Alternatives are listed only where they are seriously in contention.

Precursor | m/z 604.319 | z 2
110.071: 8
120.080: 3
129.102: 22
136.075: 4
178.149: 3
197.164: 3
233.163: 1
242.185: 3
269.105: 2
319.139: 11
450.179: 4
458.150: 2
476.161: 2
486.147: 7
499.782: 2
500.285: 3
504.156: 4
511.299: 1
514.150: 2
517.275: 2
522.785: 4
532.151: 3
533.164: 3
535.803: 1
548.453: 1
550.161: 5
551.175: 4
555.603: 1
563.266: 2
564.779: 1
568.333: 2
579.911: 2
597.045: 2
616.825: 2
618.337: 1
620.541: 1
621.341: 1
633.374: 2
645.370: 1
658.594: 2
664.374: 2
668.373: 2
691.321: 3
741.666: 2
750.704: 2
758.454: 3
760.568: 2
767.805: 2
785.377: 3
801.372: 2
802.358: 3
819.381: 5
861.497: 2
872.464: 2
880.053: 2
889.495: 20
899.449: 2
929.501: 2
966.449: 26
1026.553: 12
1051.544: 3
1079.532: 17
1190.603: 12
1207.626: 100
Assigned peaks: {"imm H": 110.071, "imm F": 120.080, "imm Y": 136.075, "b2": 242.185, "y2": 319.139, "y3": 450.179, "b4-NH3": 500.285, "int LFQQ": 517.275, "y4": 563.266, "b5": 645.370, "y5": 691.321, "b6": 758.454, "y6-NH3": 802.358, "y6": 819.381, "a7": 861.497, "b7-NH3": 872.464, "b7": 889.495, "y7": 966.449, "b8": 1026.553, "y8": 1079.532, "prec": 1207.626}
Sequences that fit:
1. KLFQQIMHY (0.99)
Elemental formula: C57H86N14O13S | Intensity explained: 65% | Bond coverage: 8 of 8 | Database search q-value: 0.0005 | Stretches of unproven order: none

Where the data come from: Source species: Homo sapiens. No protease was added before measurement. Measurements were performed with Orbitrap Fusion Lumos as the instrument.